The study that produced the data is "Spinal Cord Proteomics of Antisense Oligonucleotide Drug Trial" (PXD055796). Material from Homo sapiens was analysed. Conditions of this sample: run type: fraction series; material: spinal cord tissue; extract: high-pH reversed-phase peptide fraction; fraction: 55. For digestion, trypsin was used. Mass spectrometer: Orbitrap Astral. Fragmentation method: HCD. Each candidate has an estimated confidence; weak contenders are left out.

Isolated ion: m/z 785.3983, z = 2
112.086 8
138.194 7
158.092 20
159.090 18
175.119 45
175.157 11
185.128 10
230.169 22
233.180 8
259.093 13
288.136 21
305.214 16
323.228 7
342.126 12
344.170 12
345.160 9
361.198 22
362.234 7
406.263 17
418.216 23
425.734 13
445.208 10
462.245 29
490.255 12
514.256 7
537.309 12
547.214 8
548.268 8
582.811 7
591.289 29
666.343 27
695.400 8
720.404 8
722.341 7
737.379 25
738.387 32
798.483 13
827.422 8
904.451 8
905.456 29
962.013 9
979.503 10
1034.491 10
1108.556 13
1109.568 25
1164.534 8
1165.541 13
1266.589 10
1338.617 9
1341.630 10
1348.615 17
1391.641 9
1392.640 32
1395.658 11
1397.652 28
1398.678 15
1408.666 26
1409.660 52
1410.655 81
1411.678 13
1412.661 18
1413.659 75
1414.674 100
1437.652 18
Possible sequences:
#1 [+304.2071]-TMEALEETWR (0.99)
Molecular formula: C62[13C]7H109N15[15N]2O22S; Monoisotopic mass: 1568.7829 Da; Backbone bonds with an ion: 8 of 9; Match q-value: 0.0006; Precursor neutral mass: 1568.782 Da; Order not shown by the fragments: L5-E6
Fragment matches:
R-NH3 immonium	112.086
y1-NH3+	158.092
W immonium	159.090
y1+	175.119
whole tag	305.214
y2-NH3+	344.170
y2+	361.198
b1+	406.263
int. MEAL	445.208
y3+	462.245
b2+	537.309
y4+	591.289
b3+	666.343
b4+	737.379
y7+	904.451
b6+	979.503
b7+	1108.556
y9+	1164.534
b9+	1395.658